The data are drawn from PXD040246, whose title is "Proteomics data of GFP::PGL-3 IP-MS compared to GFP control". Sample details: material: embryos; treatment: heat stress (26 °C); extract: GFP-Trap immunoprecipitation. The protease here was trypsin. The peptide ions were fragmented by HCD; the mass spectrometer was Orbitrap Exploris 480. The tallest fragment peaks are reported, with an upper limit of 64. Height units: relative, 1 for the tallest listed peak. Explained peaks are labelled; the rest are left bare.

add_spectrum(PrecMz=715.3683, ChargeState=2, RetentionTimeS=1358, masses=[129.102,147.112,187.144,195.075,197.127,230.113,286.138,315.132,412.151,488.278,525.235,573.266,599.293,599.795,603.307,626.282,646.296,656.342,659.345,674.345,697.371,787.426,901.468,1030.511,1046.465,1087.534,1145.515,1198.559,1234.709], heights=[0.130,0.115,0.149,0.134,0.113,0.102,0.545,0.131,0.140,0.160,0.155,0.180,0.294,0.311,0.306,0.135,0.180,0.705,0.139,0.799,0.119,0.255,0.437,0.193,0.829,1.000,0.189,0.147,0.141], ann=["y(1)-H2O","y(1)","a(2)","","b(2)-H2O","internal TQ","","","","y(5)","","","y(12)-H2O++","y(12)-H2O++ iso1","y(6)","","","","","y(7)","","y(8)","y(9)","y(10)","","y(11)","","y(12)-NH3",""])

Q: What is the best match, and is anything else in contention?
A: LTQGENIADNGGIK
Assignment confidence: almost certain

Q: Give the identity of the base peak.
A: m/z 1087.534 is assigned as y(11), that is, the last 11 residues (GENIADNGGIK), charge 1+.

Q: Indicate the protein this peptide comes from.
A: Neprilysin-1 (nep-1, Q18673), residues 645 to 658.

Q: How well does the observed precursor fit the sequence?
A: By calculation the m/z is 715.3677, which means an error of +0.8 ppm.

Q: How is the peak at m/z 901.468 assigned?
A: m/z 901.468 = y(9); the last 9 residues (NIADNGGIK), charge 1+.